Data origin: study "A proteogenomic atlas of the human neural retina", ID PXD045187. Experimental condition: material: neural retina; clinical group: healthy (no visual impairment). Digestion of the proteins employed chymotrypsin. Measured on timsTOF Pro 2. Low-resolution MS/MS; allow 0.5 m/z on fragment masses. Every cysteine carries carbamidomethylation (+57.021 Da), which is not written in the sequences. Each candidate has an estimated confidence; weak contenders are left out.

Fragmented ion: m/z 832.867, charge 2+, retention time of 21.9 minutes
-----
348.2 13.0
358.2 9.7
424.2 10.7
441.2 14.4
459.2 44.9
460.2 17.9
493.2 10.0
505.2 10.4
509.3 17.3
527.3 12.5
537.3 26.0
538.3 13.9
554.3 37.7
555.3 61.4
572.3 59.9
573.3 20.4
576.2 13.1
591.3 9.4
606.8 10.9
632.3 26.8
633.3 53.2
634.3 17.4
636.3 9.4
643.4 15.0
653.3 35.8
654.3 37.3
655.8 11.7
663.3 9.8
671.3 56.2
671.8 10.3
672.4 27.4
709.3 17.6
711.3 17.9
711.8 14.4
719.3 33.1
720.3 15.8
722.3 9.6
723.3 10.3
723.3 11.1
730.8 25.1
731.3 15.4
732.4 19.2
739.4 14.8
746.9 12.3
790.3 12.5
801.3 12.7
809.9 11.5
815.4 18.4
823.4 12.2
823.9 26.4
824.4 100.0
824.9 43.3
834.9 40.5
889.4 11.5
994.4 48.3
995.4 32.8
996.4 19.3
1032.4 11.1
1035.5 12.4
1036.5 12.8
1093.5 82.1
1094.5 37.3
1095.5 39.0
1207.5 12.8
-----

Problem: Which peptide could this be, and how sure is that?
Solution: GDANTIVCNSKDGGAW (near certain, 99%)

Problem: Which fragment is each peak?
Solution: {"505.2": "y5", "633.3": "y6", "720.3": "y7", "994.4": "y9", "1093.5": "y10", "711.3": "y13²⁺", "746.9": "y14²⁺", "358.2": "b4", "459.2": "b5", "572.3": "b6", "671.3": "b7", "1032.4": "b10", "441.2": "b5-H2O", "554.3": "b6-H2O", "555.3": "b6-NH3", "653.3": "b7-H2O", "643.4": "a7", "654.3": "b7-NH3 or y12²⁺", "823.9": "precursor-H2O²⁺", "460.2": "b5 M+1", "573.3": "b6 M+1", "634.3": "y6 M+1", "995.4": "y9 M+1", "1094.5": "y10 M+1"}

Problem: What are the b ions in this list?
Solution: b4, b5, b6, b7 and b10.

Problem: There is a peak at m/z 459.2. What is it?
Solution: The ion observed at m/z 459.2 is b5. It represents the first 5 residues (GDANT), charge 1+.

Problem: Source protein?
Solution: Galectin-1 (LGALS1, P09382), residues 54 to 69.